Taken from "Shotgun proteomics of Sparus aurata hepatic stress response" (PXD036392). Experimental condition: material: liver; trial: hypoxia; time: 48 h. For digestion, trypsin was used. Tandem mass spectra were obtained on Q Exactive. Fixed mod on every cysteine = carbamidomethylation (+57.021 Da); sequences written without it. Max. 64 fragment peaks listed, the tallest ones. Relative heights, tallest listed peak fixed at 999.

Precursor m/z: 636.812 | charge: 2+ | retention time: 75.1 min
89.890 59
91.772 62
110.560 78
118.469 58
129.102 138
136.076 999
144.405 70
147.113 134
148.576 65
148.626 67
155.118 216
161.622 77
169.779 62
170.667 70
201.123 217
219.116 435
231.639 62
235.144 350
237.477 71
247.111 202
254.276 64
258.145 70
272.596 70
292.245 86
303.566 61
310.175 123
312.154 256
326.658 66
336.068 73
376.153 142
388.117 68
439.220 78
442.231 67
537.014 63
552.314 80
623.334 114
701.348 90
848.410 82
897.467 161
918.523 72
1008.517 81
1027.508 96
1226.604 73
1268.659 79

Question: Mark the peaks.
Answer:
* 136.076 = imm(Y)
* 219.116 = a(2)
* 312.154 = b(3)-CH4SO
* 247.111 = b(2)
* 897.467 = y(7)
* 376.153 = b(3)
* 129.102 = y(1)-H2O
* 147.113 = y(1)
* 310.175 = y(2)
* 701.348 = y(5)

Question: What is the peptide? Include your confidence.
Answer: {"M(ox)VEPVDLYYK": 0.99}

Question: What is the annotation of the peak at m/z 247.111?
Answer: The peak at m/z 247.111 comes from b(2), that is, the first 2 residues (MV), charge 1+.

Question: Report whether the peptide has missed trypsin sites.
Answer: Missed cleavages: none.